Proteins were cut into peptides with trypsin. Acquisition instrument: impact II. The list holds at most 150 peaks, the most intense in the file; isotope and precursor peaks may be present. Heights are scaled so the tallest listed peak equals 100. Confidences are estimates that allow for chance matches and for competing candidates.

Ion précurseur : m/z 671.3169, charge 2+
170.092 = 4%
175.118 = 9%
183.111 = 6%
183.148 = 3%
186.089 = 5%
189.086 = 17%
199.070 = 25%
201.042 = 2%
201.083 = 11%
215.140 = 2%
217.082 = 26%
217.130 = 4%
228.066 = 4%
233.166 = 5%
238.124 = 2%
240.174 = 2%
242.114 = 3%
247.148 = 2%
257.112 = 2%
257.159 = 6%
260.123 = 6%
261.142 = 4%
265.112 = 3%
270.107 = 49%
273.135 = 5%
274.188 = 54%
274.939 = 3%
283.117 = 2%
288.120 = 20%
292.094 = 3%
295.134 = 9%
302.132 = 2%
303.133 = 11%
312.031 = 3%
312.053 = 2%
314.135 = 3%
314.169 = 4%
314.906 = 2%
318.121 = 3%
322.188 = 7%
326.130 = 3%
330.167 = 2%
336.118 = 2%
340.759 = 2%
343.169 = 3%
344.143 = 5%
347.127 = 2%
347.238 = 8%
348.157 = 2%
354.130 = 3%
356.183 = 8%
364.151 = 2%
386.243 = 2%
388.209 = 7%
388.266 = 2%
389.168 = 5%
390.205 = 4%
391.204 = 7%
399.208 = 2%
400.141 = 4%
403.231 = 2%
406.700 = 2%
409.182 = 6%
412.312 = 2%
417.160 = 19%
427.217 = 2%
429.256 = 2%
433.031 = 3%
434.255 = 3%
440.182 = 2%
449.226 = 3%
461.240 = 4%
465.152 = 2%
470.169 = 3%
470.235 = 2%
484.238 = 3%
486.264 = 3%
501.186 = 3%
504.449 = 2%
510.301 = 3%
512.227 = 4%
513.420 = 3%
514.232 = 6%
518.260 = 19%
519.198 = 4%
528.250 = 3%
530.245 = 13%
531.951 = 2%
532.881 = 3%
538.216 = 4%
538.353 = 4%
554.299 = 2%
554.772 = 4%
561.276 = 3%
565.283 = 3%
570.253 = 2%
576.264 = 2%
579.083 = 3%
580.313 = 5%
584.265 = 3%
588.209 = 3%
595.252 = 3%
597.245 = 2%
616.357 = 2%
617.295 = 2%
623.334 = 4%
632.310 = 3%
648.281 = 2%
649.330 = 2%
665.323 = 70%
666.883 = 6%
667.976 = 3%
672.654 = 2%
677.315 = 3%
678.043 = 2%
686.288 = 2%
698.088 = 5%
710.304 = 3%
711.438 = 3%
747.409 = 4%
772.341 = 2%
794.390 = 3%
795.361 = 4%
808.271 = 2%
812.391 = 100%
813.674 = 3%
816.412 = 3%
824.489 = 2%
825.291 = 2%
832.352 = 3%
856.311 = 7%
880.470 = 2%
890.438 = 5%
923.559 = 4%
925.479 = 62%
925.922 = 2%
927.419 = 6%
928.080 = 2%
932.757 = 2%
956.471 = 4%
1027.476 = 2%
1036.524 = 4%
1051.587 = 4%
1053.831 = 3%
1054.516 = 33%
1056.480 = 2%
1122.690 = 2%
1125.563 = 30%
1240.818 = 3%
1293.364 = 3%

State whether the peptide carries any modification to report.
No, nothing to report.

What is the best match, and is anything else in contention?
1. DTAELFFEDVR [0.99]

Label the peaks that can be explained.
812.391 y6
665.323 y5
925.479 y7
274.188 y2
270.107 b3-H2O
1054.516 y8
1125.563 y9
217.082 b2
199.070 b2-H2O
288.120 b3
518.260 y4
417.160 b4
189.086 a2
530.245 b5
175.118 y1
260.123 a3
257.159 y2-NH3
389.168 a4
344.143 int. EDV
390.205 int. ELF
461.240 int. AELF
512.227 b5-H2O
795.361 y6-NH3
314.169 int. AEL
554.772 y9-NH3^2
1036.524 y8-H2O
677.315 b6
794.390 y6-H2O
406.700 y6^2
302.132 int. TAE

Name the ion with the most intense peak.
m/z 812.391 is assigned as y6, that is, the last 6 residues (FFEDVR), charge 1+.

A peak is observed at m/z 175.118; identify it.
At m/z 175.118 the ion is y1, which denotes the last residue (R), charge 1+.

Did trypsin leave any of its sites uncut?
None were missed.

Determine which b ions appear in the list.
b2, b3, b4, b5 and b6.